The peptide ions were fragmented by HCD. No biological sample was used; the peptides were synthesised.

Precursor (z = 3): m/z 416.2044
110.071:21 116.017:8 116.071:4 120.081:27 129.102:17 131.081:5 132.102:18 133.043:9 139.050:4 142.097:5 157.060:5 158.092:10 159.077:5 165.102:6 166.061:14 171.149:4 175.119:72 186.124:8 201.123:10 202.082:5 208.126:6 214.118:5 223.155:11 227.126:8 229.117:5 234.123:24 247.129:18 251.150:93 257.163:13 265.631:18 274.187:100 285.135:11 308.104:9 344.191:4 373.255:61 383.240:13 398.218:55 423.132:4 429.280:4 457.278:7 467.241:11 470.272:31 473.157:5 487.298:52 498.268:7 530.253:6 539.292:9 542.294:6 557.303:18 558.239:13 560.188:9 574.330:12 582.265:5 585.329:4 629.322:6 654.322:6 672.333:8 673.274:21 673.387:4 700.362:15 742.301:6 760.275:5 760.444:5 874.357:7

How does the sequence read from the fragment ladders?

Precursor (3+) at m/z 416.2044: neutral mass 1245.591 Da.

y fragments, read from the C-terminus, starting with one water and one proton (19.018):
y1 175.119: +156.101 = R
y2 274.187: +99.068 = V
y3 373.255: +99.068 = V
y4 487.298: +114.043 = N
y5 574.330: +87.032 = S
Difference between MH+ and the last y ion: 672.27 = residues not identified by this step

b ions read from the N-terminal end; the starting point is a proton (1.007):
b2 251.150: +250.143 = a gap (could be H + L/I, in either order)
b3 398.218: +147.068 = F
b5 673.274: +275.056 = a gap (could be C(+57.02) + D, in either order)
b7 874.357: +201.083 = a gap (could be N + S, in either order)
Delta (MH+ - H2O - last b): 354.23 = residues not identified by this step

The steps fix [250.143]F[275.056]SNVVR, where a mass stands for residues that they leave open.

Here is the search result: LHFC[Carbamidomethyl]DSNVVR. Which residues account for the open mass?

- LH: calculated 250.143, observed 250.143
- C[Carbamidomethyl]D: calculated 275.058, observed 275.056
The peptide's calculated mass is 1245.592 Da.

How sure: firm
Fragment assignments: 274.187 (y2) | 251.150 (b2) | 175.119 (y1) | 373.255 (y3) | 398.218 (b3) | 487.298 (y4) | 470.272 (y4-NH3) | 120.081 (F immonium) | 673.274 (b5) | 110.071 (H immonium) | 557.303 (y5-NH3) | 257.163 (y2-NH3) | 574.330 (y5) | 285.135 (internal-HF) | 223.155 (a2) | 158.092 (y1-NH3) | 560.188 (internal-HFC[Carbamidomethyl]D) | 308.104 (internal-FC[Carbamidomethyl]) | 133.043 (C(cam) immonium) | 672.333 (y6-NH3) | 186.124 (internal-NV-CO) | 874.357 (b7) | 742.301 (b6-H2O) | 202.082 (internal-SN) | 214.118 (internal-NV) | 423.132 (internal-FC[Carbamidomethyl]D)